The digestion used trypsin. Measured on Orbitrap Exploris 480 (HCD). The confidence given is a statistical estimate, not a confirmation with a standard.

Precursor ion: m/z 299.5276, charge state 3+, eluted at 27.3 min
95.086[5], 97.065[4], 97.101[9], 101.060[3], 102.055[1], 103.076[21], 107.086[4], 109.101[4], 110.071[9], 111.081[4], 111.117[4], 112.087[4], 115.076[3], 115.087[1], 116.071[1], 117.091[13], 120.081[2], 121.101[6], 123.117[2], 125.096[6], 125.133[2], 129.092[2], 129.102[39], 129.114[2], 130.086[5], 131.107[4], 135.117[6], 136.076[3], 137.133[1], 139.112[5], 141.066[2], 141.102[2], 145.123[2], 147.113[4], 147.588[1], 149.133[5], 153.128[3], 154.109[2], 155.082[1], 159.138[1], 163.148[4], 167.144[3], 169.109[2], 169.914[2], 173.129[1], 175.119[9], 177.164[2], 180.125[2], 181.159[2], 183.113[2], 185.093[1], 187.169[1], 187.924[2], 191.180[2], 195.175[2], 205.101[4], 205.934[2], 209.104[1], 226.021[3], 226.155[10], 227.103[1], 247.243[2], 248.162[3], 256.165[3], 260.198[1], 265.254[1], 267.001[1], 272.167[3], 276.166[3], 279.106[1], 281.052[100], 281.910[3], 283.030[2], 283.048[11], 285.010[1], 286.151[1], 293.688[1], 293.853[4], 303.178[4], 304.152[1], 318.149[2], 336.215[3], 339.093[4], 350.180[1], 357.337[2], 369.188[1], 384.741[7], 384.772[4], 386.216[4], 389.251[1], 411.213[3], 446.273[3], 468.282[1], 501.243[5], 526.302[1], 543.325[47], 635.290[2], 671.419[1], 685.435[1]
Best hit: KPKPGLTR (confident)
Modified residues: none | Calculated mass: 895.5603 Da | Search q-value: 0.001 | Precursor neutral mass: 895.561 Da | Stretches of unproven order: none
Fragment annotation: y1 = 175.119; y2 = 276.166; y3 = 389.251; y4 = 446.273; y5 = 543.325; y5 2+ = 272.167; y6 = 671.419; y6 2+ = 336.215; y7 2+ = 384.741; b2 = 226.155; y5-NH3 = 526.302; precursor-NH3 3+ = 293.853; imm(R-NH3) = 112.087; imm(R) = 129.114